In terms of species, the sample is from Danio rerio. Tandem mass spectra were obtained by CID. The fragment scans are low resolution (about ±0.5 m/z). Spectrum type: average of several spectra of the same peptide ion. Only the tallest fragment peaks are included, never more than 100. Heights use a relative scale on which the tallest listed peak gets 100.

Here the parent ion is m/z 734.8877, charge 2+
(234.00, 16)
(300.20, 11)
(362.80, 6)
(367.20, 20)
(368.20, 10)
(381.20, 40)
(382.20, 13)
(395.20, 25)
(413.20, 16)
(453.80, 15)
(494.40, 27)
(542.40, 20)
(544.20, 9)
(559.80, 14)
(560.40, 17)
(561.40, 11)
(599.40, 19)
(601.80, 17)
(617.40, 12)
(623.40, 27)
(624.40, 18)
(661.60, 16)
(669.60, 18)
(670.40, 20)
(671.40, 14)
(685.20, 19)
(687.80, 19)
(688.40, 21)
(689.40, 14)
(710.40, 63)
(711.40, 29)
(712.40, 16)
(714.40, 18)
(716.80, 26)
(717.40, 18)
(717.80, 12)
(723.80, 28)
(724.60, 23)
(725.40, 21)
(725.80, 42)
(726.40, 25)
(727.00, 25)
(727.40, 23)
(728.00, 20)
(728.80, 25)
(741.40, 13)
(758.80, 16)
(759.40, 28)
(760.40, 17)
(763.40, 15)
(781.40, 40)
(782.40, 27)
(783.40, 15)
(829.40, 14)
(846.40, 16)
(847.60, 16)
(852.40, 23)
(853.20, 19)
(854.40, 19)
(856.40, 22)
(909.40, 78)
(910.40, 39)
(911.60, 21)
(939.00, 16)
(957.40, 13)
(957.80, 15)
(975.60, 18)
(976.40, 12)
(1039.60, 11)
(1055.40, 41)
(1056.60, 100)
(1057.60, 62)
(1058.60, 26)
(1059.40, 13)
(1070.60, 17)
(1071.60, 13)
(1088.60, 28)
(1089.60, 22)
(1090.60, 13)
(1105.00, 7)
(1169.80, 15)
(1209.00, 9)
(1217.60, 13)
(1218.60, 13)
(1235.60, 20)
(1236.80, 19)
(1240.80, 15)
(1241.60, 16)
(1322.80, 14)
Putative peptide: EVAIFGAASELFSK
Chance of being right: 99%
Modified residues: none; Formula: C68H105N15O21; Calculated mass: 1467.7609 Da; Cleavages seen: 11 of 13
Peak assignments:
1056.60	y10+
909.40	y9+
710.40	y6+
1057.60	y10+ iso1
725.80	p-H2O++
781.40	y7+
381.20	y3+
910.40	y9+ iso1
711.40	y6+ iso1
759.40	b8+
1088.60	b11+
494.40	y4+
623.40	y5+
395.20	b4-H2O+
852.40	y8+
1089.60	b11+ iso1
688.40	b7+
1235.60	b12+
542.40	b5-H2O+
670.40	b7-H2O+ or y13++
599.40	b6-H2O+
1070.60	b11-H2O+
560.40	b5+
760.40	b8+ iso1
413.20	b4+
846.40	b9+
1240.80	y12+
763.40	y7-H2O+
1322.80	b13+ or y13-NH3+
1217.60	b12-H2O+
1071.60	b11-H2O+ iso1
957.40	b10-H2O+
741.40	b8-H2O+
1218.60	b12-H2O+ iso1
382.20	y3+ iso1
617.40	b6+
300.20	b3+